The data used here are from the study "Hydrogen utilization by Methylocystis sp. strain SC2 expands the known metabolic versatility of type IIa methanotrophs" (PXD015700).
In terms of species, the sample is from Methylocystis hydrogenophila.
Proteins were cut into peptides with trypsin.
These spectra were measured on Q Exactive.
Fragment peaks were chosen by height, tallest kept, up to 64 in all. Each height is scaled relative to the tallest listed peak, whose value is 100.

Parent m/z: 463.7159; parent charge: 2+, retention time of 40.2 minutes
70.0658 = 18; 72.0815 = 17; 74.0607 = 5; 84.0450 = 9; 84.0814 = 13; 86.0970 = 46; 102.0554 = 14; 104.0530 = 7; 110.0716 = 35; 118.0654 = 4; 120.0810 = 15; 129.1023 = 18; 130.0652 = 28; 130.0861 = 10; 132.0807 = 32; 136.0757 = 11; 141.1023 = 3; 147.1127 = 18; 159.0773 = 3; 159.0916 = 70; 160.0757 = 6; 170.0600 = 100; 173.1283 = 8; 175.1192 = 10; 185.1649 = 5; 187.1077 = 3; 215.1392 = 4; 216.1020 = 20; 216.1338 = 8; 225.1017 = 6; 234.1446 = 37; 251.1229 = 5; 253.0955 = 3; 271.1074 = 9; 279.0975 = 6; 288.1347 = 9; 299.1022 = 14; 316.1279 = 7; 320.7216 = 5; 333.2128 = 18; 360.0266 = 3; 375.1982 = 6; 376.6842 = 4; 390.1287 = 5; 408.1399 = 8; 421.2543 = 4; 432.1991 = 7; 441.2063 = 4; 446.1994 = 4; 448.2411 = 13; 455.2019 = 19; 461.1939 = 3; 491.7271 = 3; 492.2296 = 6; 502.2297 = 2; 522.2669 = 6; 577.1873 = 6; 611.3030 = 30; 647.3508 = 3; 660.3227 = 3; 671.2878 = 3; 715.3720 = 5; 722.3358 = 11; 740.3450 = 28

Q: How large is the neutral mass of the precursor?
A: It comes to 925.417 Da, via (m/z − 1.00728) × 2.

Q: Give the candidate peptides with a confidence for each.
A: WEYDVSK
Conf.: 0.99
Other possibilities: none found

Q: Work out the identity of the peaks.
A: 72.0815 is immonium V, 84.0450 is immonium E-H2O, 84.0814 is immonium K-NH3, 102.0554 is immonium E, 129.1023 is y1-H2O, 130.0861 is y1-NH3, 136.0757 is immonium Y, 147.1127 is y1, 159.0916 is immonium W, 216.1338 is y2-H2O, 234.1446 is y2, 288.1347 is a2, 316.1279 is b2, 333.2128 is y3, 390.1287 is internal EYD-H2O, 408.1399 is internal EYD, 448.2411 is y4, 455.2019 is precursor-NH3^2+, 611.3030 is y5, 722.3358 is y6-H2O, 740.3450 is y6

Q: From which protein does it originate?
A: Methanol dehydrogenase [cytochrome c] subunit 2 (LMG27198_46110, A0A9W6LUL7, Methylocystis echinoides), residues 87 to 93; number of other genes with the same peptide: 1.

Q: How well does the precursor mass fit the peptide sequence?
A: Against the calculated m/z of 463.7164, the error is -1.0 ppm.